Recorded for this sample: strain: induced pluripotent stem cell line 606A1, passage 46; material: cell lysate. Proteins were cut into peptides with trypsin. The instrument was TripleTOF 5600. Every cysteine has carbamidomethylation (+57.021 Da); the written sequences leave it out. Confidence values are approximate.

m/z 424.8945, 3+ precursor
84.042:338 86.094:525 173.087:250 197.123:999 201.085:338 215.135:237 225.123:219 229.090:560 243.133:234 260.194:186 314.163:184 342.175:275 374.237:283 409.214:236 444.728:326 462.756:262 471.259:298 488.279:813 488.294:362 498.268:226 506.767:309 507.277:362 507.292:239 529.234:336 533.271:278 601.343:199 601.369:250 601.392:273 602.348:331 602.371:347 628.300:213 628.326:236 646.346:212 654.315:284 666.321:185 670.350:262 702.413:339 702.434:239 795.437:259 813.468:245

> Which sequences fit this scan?
ELAEQTLNNIK
Certainty: firm
Close rivals: none

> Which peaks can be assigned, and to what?
260.194 y2, 374.237 y3, 488.279 y4, 601.369 y5, 702.413 y6, 243.133 b2, 314.163 b3, 471.259 y4-NH3, 506.767 y9-H2O^2, 225.123 b2-H2O, 654.315 b6-H2O, 215.135 a2, 342.175 internal-LNN, 86.094 L/I immonium